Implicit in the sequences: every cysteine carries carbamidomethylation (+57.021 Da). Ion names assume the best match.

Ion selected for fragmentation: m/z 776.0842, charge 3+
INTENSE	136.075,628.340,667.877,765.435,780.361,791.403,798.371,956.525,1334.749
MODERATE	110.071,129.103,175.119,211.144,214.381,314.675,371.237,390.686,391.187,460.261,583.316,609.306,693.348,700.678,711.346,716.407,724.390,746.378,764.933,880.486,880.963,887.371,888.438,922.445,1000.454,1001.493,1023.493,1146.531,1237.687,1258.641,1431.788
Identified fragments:
  110.071 H immonium
  136.075 Y immonium
  175.119 y1
  211.144 LP internal
  371.237 y3
  390.686 b9-H2O^2+
  583.316 y5
  667.877 y12^2+
  711.346 b8
  716.407 y13^2+
  746.378 y6
  764.933 y14^2+
  765.435 y14^2+ isotope
  780.361 b9-H2O
  798.371 b9
  956.525 y8
  1237.687 y11
  1334.749 y12
  1431.788 y13
Possible peptides:
1. HGLTSGSASPPPPALPLYPDPVR - 0.90
Theoretical neutral mass: 2325.2117 Da
Explained intensity: 54%
Backbone bonds with an ion: 10 of 22
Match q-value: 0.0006
Neutral mass: 2325.231 Da

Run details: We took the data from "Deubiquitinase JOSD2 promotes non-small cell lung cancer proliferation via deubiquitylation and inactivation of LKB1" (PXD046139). Organism: Homo sapiens. Sample details: material: cell lysate affinity pull-down. Digestion was done with trypsin. Fragment spectra were generated by HCD and measured on Q Exactive Plus.